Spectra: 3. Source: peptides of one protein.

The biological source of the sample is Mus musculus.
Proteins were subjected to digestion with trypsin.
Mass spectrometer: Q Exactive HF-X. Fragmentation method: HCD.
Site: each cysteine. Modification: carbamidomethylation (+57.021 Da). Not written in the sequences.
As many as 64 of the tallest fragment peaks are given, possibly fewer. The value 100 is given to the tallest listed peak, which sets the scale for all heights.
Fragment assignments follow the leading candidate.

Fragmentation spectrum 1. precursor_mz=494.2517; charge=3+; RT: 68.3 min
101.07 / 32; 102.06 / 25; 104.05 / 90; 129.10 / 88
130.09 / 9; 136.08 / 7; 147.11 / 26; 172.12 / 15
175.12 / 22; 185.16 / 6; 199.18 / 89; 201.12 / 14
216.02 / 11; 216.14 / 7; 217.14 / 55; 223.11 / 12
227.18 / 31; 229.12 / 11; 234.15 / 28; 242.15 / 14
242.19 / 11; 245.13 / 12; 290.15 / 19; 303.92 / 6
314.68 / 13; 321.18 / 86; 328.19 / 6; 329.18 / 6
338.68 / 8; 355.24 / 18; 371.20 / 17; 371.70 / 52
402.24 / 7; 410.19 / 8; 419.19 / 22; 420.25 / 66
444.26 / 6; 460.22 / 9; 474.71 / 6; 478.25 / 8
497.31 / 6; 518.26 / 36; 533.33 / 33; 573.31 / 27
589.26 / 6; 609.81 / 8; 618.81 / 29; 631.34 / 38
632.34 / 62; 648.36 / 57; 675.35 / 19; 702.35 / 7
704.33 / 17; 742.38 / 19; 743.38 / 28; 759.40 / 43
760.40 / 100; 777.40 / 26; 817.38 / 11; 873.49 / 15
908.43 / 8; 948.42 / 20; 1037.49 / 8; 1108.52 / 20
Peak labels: y1 +K = 147.11 | y2 +S = 234.15 | y3 +S = 321.18 | y4 +V = 420.25 | y5 +L = 533.33 | y6 +D = 648.36 | y7 +E = 777.40 | y8 +M = 908.43 | y9 +E = 1037.49 | y10 +A = 1108.52 | y11^2 +K = 618.81 | y12^2 +L = 675.35 | b2 +ML = 245.13 | b4 +KA = 444.26 | b5 +E = 573.31 | b8 +MED = 948.42 | b8^2 = 474.71 | y1-H2O = 129.10 | y1-NH3 = 130.09 | y2-H2O = 216.14 | y4-H2O = 402.24 | y11-H2O^2 = 609.81 | a2 = 217.14 | internal DL-CO = 201.12 | internal DL = 229.12 | internal LK = 242.19 | internal DLV = 328.19 | internal KAE = 329.18 | internal KAEM = 460.22 | E immonium = 102.06 | M immonium = 104.05
Proposed sequence: MLKAEMEDLVSSK
Chance of being right: 99%
Probable co-eluting peptide: LLQLVEDR [z=2] - y1 = 175.12 | b2 = 227.18 | y2 = 290.15 | b3 = 355.24 | y3 = 419.19 | y4 = 518.26 | y5 = 631.34 | y6 = 759.40

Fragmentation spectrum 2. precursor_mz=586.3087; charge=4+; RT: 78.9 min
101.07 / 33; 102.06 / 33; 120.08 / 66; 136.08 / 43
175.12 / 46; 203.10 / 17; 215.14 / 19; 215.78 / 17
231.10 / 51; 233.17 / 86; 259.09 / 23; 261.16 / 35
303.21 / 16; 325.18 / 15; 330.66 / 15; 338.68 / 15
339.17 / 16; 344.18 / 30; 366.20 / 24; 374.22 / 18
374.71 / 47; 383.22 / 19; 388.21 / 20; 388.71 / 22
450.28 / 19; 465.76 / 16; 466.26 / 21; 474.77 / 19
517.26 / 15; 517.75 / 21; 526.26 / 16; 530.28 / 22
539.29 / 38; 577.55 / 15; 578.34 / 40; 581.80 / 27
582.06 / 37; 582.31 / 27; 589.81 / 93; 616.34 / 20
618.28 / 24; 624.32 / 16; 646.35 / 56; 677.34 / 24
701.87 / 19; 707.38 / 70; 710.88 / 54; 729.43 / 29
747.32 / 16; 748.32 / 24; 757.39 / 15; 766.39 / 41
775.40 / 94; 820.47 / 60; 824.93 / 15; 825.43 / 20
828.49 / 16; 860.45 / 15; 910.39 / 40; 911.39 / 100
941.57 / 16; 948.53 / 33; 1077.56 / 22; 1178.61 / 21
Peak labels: y1 +R = 175.12 | y2 +K = 303.21 | y3 +F = 450.28 | y4 +Q = 578.34 | y5 +E = 707.38 | y6 +L = 820.47 | y7 +Q = 948.53 | y7^2 = 474.77 | y8 +E = 1077.56 | y8^2 = 539.29 | y9 +T = 1178.61 | y9^2 = 589.81 | y10^2 +L = 646.35 | y11^2 +E = 710.88 | y12^2 +E = 775.40 | y13^2 +V = 824.93 | y14^2 +A = 860.45 | b9^2 = 526.26 | y7-H2O^2 = 465.76 | y7-NH3^2 = 466.26 | y8-H2O^2 = 530.28 | y11-H2O^2 = 701.87 | y12-H2O^2 = 766.39 | b2-H2O^2 = 120.08 | b6-NH3 = 677.34 | b6-H2O^2 = 338.68 | b6-NH3^2 = 339.17 | b7-H2O^2 = 388.21 | b7-NH3^2 = 388.71 | b9-NH3^2 = 517.75 | b11-H2O^2 = 624.32 | a1 = 101.07 | prec-H2O^4 = 581.80 | prec-NH3^4 = 582.06 | internal LT = 215.14 | internal EE = 259.09 | E immonium = 102.06 | prec-NH3^4 iso1 = 582.31 | y13^2 iso1 = 825.43
Proposed sequence: QKHTQAVEELTEQLEQFKR
Chance of being right: 99%
Probable co-eluting peptide: TELVLLEQAR [z=2] - b2 = 231.10 | b3 = 344.18 | y3 = 374.22 | y5 = 616.34 | y6 = 729.43 | y7 = 828.49

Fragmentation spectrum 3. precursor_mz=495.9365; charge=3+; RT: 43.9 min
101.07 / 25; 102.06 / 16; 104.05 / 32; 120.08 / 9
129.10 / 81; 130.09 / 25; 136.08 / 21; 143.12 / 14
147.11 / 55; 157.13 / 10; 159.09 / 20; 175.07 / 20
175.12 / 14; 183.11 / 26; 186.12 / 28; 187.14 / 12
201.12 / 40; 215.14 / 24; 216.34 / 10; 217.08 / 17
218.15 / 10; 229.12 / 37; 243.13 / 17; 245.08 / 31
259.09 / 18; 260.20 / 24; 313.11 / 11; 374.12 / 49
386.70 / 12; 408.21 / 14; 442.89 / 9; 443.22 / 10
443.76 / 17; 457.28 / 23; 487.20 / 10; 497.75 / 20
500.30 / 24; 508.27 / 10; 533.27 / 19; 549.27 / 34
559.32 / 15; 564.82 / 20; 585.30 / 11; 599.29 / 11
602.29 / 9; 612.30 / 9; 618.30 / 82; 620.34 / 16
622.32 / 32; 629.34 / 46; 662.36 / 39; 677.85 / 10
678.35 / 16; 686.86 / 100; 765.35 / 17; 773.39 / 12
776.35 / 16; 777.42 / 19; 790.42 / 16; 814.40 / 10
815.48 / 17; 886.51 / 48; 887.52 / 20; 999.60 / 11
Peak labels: y1 +K = 147.11 | y2 +L = 260.20 | y5 +NNA = 559.32 | y7 +QK = 815.48 | y8 +A = 886.51 | y8^2 = 443.76 | y9 +I = 999.60 | y9^2 = 500.30 | y10^2 +E = 564.82 | y11^2 +E = 629.34 | y12^2 +D = 686.86 | b2 +LD = 229.12 | b4 +EE = 487.20 | y1-H2O = 129.10 | y1-NH3 = 130.09 | y11-H2O^2 = 620.34 | y12-H2O^2 = 677.85 | y12-NH3^2 = 678.35 | a2 = 201.12 | internal DEE = 374.12 | Q immonium = 101.07 | E immonium = 102.06
Proposed sequence: LDEEIAQKNNALK
Chance of being right: 99%

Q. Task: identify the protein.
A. Myosin-11 (Myh11, O08638).